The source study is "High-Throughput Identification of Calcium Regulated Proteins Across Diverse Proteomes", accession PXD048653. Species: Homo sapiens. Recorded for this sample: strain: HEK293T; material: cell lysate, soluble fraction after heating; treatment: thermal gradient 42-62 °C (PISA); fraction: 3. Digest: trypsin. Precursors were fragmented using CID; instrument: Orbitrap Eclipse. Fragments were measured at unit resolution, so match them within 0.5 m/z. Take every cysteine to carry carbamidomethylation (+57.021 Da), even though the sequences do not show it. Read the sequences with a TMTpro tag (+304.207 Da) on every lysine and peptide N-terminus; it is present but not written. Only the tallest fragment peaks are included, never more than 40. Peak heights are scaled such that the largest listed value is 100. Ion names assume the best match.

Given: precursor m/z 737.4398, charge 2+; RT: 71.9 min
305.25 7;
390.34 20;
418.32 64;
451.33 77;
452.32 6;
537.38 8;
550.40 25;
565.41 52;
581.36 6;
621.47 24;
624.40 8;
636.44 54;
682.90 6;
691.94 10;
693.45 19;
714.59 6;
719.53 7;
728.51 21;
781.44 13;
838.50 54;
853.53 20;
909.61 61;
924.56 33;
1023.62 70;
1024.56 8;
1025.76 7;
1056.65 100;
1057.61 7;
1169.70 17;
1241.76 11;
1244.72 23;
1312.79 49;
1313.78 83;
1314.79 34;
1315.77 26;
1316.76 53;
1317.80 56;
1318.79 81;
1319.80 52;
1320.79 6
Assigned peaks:
mz,ion
451.33,y1
550.40,y2
621.47,y3
781.44,y4
838.50,y5
909.61,y6
1056.65,y7
418.32,b1
565.41,b2
636.44,b3
693.45,b4
853.53,b5
924.56,b6
1023.62,b7
390.34,a1
537.38,a2
728.51,parent-H2O 2+
452.32,y1 isotope
1024.56,b7 isotope
1057.61,y7 isotope
Candidate: LFAGCAVK (confidence 0.99)
Modifications: only the fixed ones | Formula: C55[13C]14H114N12[15N]4O16S | Monoisotopic mass: 1472.8671 Da | Precursor mass error: -1.4 ppm | Explained intensity: 57% | Cleavages seen: 7 of 7 | Protein match: DNA polymerase alpha catalytic subunit (POLA1, P09884) | Protein positions: 1454-1461 | Species: Homo sapiens | Order taken from the database: none